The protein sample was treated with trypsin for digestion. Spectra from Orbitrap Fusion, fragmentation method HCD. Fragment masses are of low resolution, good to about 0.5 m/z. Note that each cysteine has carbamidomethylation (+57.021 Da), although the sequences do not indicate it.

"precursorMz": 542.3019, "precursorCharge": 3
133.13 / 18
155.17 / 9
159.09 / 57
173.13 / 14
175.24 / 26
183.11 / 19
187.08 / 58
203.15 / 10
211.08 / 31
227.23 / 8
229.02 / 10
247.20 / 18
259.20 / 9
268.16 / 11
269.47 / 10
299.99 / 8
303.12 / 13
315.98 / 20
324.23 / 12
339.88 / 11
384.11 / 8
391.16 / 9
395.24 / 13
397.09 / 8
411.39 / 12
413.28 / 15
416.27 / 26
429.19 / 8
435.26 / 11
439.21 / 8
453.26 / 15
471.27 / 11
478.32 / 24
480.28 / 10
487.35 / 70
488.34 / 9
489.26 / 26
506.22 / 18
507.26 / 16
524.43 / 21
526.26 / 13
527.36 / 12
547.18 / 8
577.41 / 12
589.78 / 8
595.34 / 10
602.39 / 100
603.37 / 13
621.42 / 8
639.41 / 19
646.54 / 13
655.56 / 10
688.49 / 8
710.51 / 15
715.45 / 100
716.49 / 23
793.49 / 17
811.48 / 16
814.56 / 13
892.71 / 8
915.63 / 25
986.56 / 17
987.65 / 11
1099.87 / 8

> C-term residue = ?
R, that is, arginine.

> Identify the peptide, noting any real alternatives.
DAEPLLATVLDAIQR (99%)

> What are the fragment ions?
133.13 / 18 [n/a]
155.17 / 9 [n/a]
159.09 / 57 [a2]
173.13 / 14 [n/a]
175.24 / 26 [y1]
183.11 / 19 [n/a]
187.08 / 58 [b2]
203.15 / 10 [n/a]
211.08 / 31 [n/a]
227.23 / 8 [n/a]
229.02 / 10 [n/a]
247.20 / 18 [n/a]
259.20 / 9 [n/a]
268.16 / 11 [n/a]
269.47 / 10 [n/a]
299.99 / 8 [n/a]
303.12 / 13 [y2]
315.98 / 20 [n/a]
324.23 / 12 [n/a]
339.88 / 11 [n/a]
384.11 / 8 [n/a]
391.16 / 9 [n/a]
395.24 / 13 [b4-H2O]
397.09 / 8 [n/a]
411.39 / 12 [n/a]
413.28 / 15 [b4]
416.27 / 26 [y3]
429.19 / 8 [n/a]
435.26 / 11 [n/a]
439.21 / 8 [n/a]
453.26 / 15 [n/a]
471.27 / 11 [n/a]
478.32 / 24 [n/a]
480.28 / 10 [n/a]
487.35 / 70 [y4]
488.34 / 9 [y4 isotope]
489.26 / 26 [n/a]
506.22 / 18 [n/a]
507.26 / 16 [n/a]
524.43 / 21 [n/a]
526.26 / 13 [b5]
527.36 / 12 [n/a]
547.18 / 8 [n/a]
577.41 / 12 [n/a]
589.78 / 8 [n/a]
595.34 / 10 [n/a]
602.39 / 100 [y5]
603.37 / 13 [y5 isotope]
621.42 / 8 [b6-H2O]
639.41 / 19 [b6]
646.54 / 13 [n/a]
655.56 / 10 [y12²⁺]
688.49 / 8 [n/a]
710.51 / 15 [b7]
715.45 / 100 [y6]
716.49 / 23 [y6 isotope]
793.49 / 17 [b8-H2O]
811.48 / 16 [b8]
814.56 / 13 [y7]
892.71 / 8 [n/a]
915.63 / 25 [y8]
986.56 / 17 [y9]
987.65 / 11 [y9 isotope]
1099.87 / 8 [n/a]